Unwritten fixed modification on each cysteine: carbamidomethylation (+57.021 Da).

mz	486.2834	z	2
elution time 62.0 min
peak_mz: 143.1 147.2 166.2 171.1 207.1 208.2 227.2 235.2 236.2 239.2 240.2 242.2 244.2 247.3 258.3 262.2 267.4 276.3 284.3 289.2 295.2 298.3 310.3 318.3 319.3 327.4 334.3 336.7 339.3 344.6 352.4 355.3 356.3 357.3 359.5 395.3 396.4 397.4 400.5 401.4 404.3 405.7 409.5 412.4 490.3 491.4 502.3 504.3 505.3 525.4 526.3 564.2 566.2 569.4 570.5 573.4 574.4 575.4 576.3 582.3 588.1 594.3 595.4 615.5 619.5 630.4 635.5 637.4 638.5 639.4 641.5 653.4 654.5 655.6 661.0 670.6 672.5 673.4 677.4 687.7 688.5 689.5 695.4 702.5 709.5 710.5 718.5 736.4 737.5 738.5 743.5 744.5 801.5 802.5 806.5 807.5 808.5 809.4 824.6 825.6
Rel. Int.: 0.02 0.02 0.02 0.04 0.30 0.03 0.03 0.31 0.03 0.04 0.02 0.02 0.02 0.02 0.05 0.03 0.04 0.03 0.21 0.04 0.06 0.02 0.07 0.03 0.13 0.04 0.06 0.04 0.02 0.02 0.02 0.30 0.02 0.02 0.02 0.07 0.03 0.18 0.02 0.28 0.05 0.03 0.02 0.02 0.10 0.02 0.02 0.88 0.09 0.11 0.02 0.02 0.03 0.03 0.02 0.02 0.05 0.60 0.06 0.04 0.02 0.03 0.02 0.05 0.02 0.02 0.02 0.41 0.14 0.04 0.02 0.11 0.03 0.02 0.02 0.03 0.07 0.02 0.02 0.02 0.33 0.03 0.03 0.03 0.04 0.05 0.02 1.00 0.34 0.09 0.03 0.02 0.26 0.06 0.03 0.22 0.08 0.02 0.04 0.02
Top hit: GIILAGGAGSR
Probability: 0.99
Other possibilities: none in contention
Molecular formula: C41H74N14O13; Error: -3.8 ppm; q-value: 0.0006; Residues whose order the peaks leave open: G1-I2, S10-R11
Labelled peaks: [(143.1, "a2"), (171.1, "b2"), (262.2, "y2"), (284.3, "b3"), (319.3, "y3"), (397.4, "b4"), (401.4, "y9(2+)"), (504.3, "y6"), (505.3, "y6 M+1"), (525.4, "b6"), (526.3, "b6 M+1"), (575.4, "y7"), (576.3, "y7 M+1"), (582.3, "b7"), (635.5, "b8-H2O"), (653.4, "b8"), (654.5, "b8 M+1"), (688.5, "y8"), (689.5, "y8 M+1"), (710.5, "b9"), (801.5, "y9"), (802.5, "y9 M+1")]

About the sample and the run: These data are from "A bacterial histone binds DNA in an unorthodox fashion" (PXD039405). The sample: organism: Bdellovibrio bacteriovorus; material: cells; extract: sucrose gradient top fraction (soluble cytosolic proteins); method: LTQ Orbitrap Velos, CID, 120 min stepped gradient. The protease used was trypsin. Ion dissociation was performed by CID. Expect fragment mass errors of up to 0.5 m/z.